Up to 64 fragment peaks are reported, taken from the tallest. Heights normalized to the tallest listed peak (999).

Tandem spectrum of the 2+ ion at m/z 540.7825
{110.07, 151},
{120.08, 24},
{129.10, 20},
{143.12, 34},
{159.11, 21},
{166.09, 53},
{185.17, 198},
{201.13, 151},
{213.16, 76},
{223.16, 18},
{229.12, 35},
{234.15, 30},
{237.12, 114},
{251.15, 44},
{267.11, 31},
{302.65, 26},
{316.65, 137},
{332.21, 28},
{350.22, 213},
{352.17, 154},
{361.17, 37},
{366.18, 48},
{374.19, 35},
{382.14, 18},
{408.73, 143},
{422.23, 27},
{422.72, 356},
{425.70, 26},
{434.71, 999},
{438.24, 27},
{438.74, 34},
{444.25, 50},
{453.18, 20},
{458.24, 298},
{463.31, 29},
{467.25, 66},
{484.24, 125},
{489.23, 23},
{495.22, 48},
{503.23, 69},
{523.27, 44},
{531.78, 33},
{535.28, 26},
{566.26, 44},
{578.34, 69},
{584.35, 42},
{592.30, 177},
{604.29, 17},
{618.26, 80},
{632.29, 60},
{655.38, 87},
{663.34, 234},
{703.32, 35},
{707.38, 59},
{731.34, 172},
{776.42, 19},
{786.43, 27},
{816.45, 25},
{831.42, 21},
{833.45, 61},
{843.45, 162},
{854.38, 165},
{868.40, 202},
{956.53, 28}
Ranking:
- LVHLDEHAF | very high
Modified residues: none | Formula: C50H73N13O14 | Theoretical neutral mass: 1079.5400 Da | Precursor mass error: +9.7 ppm | Matched intensity: 65% | Source protein: Amphoterin-induced protein 3 (AMIGO3, Q86WK7) | Organism: Homo sapiens | Neutral mass: 1079.550 Da | Residues the ladder does not order: none
Peak annotations:
mz,ion
110.07,imm H
120.08,imm F
166.09,y1
185.17,a2
201.13,internal LD-CO
213.16,b2
223.16,internal HL-CO
229.12,internal LD
237.12,y2
251.15,internal HL
267.11,internal EH
332.21,b3-H2O
350.22,b3
366.18,internal HLD
374.19,y3
382.14,internal DEH
422.72,b7++
425.70,y7-H2O++
434.71,y7++
453.18,internal DEHA
458.24,b8++
463.31,b4
484.24,y8++
495.22,internal HLDE
503.23,y4
531.78,parent-H2O++
578.34,b5
618.26,y5
707.38,b6
731.34,y6
868.40,y7

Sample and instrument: Taxon: Homo sapiens. Fragmentation used: HCD.